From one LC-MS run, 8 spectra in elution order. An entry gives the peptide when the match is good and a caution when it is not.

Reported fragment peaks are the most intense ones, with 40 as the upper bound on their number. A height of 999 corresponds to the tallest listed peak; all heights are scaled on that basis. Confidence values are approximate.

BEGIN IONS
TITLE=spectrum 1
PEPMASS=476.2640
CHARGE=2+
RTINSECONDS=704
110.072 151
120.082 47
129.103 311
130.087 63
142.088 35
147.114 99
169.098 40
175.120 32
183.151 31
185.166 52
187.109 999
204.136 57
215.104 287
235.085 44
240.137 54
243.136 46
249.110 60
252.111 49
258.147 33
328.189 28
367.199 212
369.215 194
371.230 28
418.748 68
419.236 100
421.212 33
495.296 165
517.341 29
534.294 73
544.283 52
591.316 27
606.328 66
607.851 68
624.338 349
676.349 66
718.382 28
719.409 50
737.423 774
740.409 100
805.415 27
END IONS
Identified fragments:
129.103 y_1-H2O
130.087 y_1-NH3
147.114 y_1
187.109 a_2
204.136 y_2
215.104 b_2
240.137 internal EK-H2O
243.136 internal LE
258.147 internal EK
328.189 b_3
367.199 y_3
369.215 y_6^2+
371.230 internal LEK
418.748 y_7^2+
421.212 internal EKY
495.296 y_4
534.294 internal LEKY
606.328 y_5-H2O
624.338 y_5
719.409 y_6-H2O
737.423 y_6
805.415 b_7
Shortlist: {"DVLEKYGK": 0.99}
Elemental formula: C43H70N10O14; Error: +6.5 ppm; Species: Acididesulfobacillus acetoxydans; Observed mass: 950.513 Da

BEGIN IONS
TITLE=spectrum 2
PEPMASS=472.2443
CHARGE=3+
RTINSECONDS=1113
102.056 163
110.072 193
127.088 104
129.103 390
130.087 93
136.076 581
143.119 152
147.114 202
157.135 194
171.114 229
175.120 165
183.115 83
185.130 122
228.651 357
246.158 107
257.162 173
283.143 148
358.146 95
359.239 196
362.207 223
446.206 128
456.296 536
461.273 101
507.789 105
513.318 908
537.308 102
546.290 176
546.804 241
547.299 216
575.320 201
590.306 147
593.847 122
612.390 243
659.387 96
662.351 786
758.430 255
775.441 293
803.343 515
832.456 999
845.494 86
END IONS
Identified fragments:
102.056 immonium E
136.076 immonium Y
157.135 internal LA-CO
175.120 y_1
185.130 internal LA
228.651 y_4^2+
246.158 y_2
257.162 y_5^2+
283.143 internal D[Dehydrated]GK
358.146 internal PME
359.239 y_3
446.206 b_4
456.296 y_4
513.318 y_5
612.390 y_6
803.343 b_7
Shortlist: {"YD[Dehydrated]GKPMEVGPLAR": 0.70, "YDGKPME[Dehydrated]VGPLAR": 0.15, "anything else": 0.15}
Species: Acididesulfobacillus acetoxydans; Observed mass: 1413.711 Da

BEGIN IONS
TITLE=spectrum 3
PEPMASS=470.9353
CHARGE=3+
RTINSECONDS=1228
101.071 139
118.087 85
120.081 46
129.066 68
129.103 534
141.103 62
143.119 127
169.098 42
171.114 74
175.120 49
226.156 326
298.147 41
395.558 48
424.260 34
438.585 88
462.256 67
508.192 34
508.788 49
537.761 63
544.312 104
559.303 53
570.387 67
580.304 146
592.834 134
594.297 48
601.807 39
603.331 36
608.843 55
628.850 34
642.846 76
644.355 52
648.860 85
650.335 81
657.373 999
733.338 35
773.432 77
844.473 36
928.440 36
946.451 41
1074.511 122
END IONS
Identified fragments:
120.081 immonium F
175.120 y_1
298.147 b_5^2+
438.585 y_11^3+
608.843 y_10^2+
648.860 y_11-NH3^2+
657.373 y_11^2+
Shortlist: {"PPERDVFGLKPR": 0.70, "anything else": 0.30}
Observed mass: 1409.784 Da

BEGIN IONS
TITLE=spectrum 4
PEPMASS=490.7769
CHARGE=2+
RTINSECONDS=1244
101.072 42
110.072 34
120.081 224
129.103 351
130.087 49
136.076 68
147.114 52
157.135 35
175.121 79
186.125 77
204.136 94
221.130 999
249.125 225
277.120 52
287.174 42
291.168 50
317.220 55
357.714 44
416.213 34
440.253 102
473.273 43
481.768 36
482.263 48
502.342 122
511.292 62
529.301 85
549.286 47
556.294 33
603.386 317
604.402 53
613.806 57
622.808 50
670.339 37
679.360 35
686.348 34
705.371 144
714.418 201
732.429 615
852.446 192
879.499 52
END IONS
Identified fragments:
120.081 immonium F
129.103 y_1-H2O
130.087 y_1-NH3
147.114 y_1
186.125 y_2-H2O
204.136 y_2
221.130 a_2
249.125 b_2
277.120 internal FE
287.174 internal TGK
317.220 y_3
357.714 y_7-H2O^2+
440.253 y_8^2+
481.768 prec-H2O^2+
482.263 prec-NH3^2+
502.342 y_5
603.386 y_6
714.418 y_7-H2O
732.429 y_7
879.499 y_8
Shortlist: {"TFETGKIGK": 0.99}
Elemental formula: C44H73N11O14; Error: +5.5 ppm; Species: Acididesulfobacillus acetoxydans; Observed mass: 979.539 Da

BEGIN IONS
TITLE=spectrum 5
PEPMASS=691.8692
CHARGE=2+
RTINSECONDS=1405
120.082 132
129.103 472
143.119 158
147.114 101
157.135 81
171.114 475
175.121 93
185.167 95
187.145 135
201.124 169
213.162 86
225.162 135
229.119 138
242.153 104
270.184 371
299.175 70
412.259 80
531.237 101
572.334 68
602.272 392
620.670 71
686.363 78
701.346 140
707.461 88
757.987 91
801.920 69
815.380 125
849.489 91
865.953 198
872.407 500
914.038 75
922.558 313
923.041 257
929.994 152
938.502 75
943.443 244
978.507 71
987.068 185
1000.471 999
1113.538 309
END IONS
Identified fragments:
143.119 a_2
171.114 b_2
175.121 y_1
185.167 internal VL-CO
213.162 internal VL
242.153 internal LGA
270.184 b_3
299.175 internal LGAG
531.237 y_5
602.272 y_6
701.346 y_7
815.380 y_8
872.407 y_9
943.443 y_10
1000.471 y_11
1113.538 y_12
Shortlist: {"VAVLGAGNVAMD[Dehydrated]GAR": 0.85, "anything else": 0.15}
Elemental formula: C58H99N19O18S; Error: +7.4 ppm; Species: Acididesulfobacillus acetoxydans; Observed mass: 1381.724 Da

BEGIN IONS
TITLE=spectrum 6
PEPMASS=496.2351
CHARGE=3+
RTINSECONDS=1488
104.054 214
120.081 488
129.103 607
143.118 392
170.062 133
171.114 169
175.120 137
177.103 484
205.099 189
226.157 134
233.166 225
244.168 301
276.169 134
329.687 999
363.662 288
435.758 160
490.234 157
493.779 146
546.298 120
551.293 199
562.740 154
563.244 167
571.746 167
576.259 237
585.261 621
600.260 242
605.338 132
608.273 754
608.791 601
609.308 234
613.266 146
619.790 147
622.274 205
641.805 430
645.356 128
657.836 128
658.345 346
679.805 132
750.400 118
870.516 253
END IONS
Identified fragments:
120.081 immonium F
129.103 y_1-H2O
177.103 a_2
205.099 b_2
226.157 y_2-H2O
244.168 y_2
490.234 prec-H2O^3+
546.298 y_6
576.259 y_12-H2O^2+
585.261 y_12^2+
641.805 y_13^2+
Shortlist: {"GFIAALDQSGGSTPK with a calcium ion in place of two protons (+37.947 Da); the site is not settled": 0.40, "anything else": 0.60}
Observed mass: 1485.683 Da

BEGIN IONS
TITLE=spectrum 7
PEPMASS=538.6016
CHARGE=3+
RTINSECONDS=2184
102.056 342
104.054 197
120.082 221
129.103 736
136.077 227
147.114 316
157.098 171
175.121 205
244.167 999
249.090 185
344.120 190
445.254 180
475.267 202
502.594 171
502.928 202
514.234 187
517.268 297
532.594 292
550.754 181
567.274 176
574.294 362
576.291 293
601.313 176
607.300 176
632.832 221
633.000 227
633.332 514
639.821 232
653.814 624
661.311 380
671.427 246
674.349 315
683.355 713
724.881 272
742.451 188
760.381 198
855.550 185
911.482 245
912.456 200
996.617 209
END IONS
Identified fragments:
102.056 immonium E
104.054 immonium M
129.103 y_1-H2O
147.114 y_1
244.167 y_2
249.090 b_2
517.268 prec-CH4SO^3+
532.594 prec-H2O^3+
576.291 y_11^2+
632.832 y_12^2+
674.349 y_13-H2O^2+
683.355 y_13^2+
Shortlist: {"TM[Oxidation]TLADLGLSALEPK plus a calcium ion in place of two protons (+37.947 Da), site not determined": 0.30, "anything else": 0.70}
Observed mass: 1612.783 Da

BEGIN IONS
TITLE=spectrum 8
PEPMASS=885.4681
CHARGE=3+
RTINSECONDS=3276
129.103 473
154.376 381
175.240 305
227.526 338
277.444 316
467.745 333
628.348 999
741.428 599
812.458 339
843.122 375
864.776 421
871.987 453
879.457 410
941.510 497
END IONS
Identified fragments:
628.348 y_6
741.428 y_7
812.458 b_8
879.457 prec-NH3^3+
941.510 b_9
Shortlist: {"GKALEEALEITDDDVIEALGGLPER as its M+1 isotope": 0.60, "anything else": 0.40}
Observed mass: 2653.382 Da (M+1 peak)

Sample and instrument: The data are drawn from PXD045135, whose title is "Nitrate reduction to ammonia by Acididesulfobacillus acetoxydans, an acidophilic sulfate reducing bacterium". The sample was obtained from Acididesulfobacillus acetoxydans. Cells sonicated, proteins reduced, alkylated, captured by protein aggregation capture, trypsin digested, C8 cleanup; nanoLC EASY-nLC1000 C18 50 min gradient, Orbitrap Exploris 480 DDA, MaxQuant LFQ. Experimental condition: strain: DSM 29876; material: cells; medium: anoxic basal medium with glycerol and yeast extract; time: mid-exponential phase; treatment: sulfate as electron acceptor (20 mM sulfate). The digesting enzyme was trypsin. Spectra from Orbitrap Exploris 480, fragmentation method HCD.